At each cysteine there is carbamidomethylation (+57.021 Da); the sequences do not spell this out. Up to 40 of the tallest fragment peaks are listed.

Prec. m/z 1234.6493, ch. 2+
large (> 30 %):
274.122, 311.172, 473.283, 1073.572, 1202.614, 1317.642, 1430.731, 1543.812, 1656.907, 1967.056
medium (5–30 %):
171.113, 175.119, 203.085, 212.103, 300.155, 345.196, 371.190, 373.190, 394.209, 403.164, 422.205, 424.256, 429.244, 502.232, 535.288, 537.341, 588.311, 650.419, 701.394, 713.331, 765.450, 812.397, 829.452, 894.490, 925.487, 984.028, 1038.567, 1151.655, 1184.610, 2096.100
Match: AMAVEPNVLLLDEPFGALDAQVR 0.99
Theoretical neutral mass: 2467.2781 Da
Bonds covered: 16 of 22
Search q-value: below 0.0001
Fragment annotation:
- 175.119: y1
- 473.283: y4
- 588.311: y5
- 701.394: y6
- 829.452: y8
- 1073.572: y10
- 1202.614: y11
- 1317.642: y12
- 1430.731: y13
- 1543.812: y14
- 1656.907: y15
- 1967.056: y18
- 984.028: y18^2+
- 2096.100: y19
- 203.085: b2
- 274.122: b3
- 373.190: b4
- 502.232: b5
- 713.331: b7
- 812.397: b8
- 925.487: b9
- 1038.567: b10
- 1151.655: b11
- 1184.610: y11-18
- 345.196: a4
- 171.113: internal AV
- 212.103: internal PN
- 300.155: internal AVE
- 311.172: internal PNV
- 371.190: internal ALDA
- 424.256: internal PNVL
- 537.341: internal PNVLL
- 650.419: internal PNVLLL

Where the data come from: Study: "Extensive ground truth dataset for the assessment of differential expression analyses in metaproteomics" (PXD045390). Digestion enzyme: trypsin. The measurements used Orbitrap Exploris 480 as the mass spectrometer and HCD for fragmentation.